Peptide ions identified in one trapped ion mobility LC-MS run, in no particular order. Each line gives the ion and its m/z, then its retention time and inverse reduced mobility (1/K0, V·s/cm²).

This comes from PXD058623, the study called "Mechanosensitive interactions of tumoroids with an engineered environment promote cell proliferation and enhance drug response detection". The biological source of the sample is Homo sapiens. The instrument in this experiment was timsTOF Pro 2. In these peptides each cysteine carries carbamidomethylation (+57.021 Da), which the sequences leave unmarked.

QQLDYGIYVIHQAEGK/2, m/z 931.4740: 27.8 min, 1/K0 1.152
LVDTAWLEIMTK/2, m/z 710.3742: 39.6 min, 1/K0 0.944
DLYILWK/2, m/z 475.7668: 36.2 min, 1/K0 0.777
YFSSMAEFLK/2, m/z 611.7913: 33.7 min, 1/K0 0.880
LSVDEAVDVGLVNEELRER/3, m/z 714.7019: 32.8 min, 1/K0 0.943
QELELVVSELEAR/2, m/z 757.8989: 36.1 min, 1/K0 1.002
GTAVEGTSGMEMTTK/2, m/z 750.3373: 11.8 min, 1/K0 0.948
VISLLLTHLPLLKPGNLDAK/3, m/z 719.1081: 37.9 min, 1/K0 0.929
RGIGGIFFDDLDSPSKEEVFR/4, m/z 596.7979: 33.7 min, 1/K0 0.842
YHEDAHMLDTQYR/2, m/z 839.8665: 10.7 min, 1/K0 1.011
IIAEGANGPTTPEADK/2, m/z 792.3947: 10.0 min, 1/K0 0.987
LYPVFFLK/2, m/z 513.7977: 38.2 min, 1/K0 0.825
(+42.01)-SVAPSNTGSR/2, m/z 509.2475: 8.7 min, 1/K0 0.796
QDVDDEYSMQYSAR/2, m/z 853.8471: 16.4 min, 1/K0 1.009
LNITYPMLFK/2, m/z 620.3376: 36.4 min, 1/K0 0.887
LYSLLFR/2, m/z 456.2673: 32.9 min, 1/K0 0.772
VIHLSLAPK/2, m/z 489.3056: 19.0 min, 1/K0 0.864
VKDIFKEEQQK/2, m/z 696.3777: 7.7 min, 1/K0 0.973
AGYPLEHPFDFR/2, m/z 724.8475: 28.4 min, 1/K0 0.981
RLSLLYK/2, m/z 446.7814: 17.2 min, 1/K0 0.799
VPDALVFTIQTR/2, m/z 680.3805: 33.1 min, 1/K0 0.948
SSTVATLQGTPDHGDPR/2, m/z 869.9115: 9.0 min, 1/K0 1.093
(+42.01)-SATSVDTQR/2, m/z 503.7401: 7.2 min, 1/K0 0.817
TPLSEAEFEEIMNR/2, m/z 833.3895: 33.6 min, 1/K0 1.019
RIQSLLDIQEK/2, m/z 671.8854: 22.2 min, 1/K0 0.951
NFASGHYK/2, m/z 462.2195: 5.2 min, 1/K0 0.779
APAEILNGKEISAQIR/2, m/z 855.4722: 22.5 min, 1/K0 1.101
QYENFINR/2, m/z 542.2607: 16.5 min, 1/K0 0.853
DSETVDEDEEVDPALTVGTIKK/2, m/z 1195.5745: 23.8 min, 1/K0 1.238
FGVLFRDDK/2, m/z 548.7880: 21.7 min, 1/K0 0.876
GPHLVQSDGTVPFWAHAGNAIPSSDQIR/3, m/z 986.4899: 29.8 min, 1/K0 1.043
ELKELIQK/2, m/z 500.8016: 11.0 min, 1/K0 0.802
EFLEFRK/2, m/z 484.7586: 18.8 min, 1/K0 0.808
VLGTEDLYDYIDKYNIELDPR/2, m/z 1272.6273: 38.9 min, 1/K0 1.240
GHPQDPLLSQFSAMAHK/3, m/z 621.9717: 26.8 min, 1/K0 0.899
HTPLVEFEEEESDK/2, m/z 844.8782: 20.5 min, 1/K0 1.017
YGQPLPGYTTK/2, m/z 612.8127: 15.1 min, 1/K0 0.875
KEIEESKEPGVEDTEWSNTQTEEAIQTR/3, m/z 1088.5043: 18.9 min, 1/K0 1.056
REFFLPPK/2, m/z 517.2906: 19.2 min, 1/K0 0.846
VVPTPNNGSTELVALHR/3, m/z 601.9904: 20.6 min, 1/K0 0.848
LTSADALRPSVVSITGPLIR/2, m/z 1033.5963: 33.2 min, 1/K0 1.207
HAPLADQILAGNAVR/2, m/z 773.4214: 22.8 min, 1/K0 1.009
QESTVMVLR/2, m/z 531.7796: 18.4 min, 1/K0 0.835
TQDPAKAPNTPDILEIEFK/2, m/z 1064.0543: 31.9 min, 1/K0 1.196
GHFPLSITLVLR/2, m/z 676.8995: 35.7 min, 1/K0 0.951
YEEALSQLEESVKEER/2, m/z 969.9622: 26.2 min, 1/K0 1.152
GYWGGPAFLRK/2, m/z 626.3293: 24.5 min, 1/K0 0.922
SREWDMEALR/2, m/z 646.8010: 20.3 min, 1/K0 0.915
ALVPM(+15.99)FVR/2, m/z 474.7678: 26.0 min, 1/K0 0.804
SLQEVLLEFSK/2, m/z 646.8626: 39.0 min, 1/K0 0.913
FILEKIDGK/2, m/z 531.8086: 30.3 min, 1/K0 0.859
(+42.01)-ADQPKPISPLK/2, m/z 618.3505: 16.3 min, 1/K0 0.904
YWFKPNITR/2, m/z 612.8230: 22.1 min, 1/K0 0.895
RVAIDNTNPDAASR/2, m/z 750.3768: 6.9 min, 1/K0 0.953
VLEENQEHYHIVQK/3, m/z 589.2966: 8.3 min, 1/K0 0.822
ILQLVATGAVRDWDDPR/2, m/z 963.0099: 30.9 min, 1/K0 1.231
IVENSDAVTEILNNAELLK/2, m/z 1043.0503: 40.3 min, 1/K0 1.190
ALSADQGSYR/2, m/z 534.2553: 7.3 min, 1/K0 0.813
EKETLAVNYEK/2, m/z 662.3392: 9.4 min, 1/K0 0.918
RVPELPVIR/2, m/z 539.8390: 22.1 min, 1/K0 0.850
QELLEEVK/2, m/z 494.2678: 18.2 min, 1/K0 0.822
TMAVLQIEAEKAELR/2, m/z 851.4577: 26.8 min, 1/K0 1.103
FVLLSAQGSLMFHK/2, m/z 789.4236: 33.2 min, 1/K0 1.082
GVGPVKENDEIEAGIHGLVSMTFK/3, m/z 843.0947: 36.5 min, 1/K0 1.057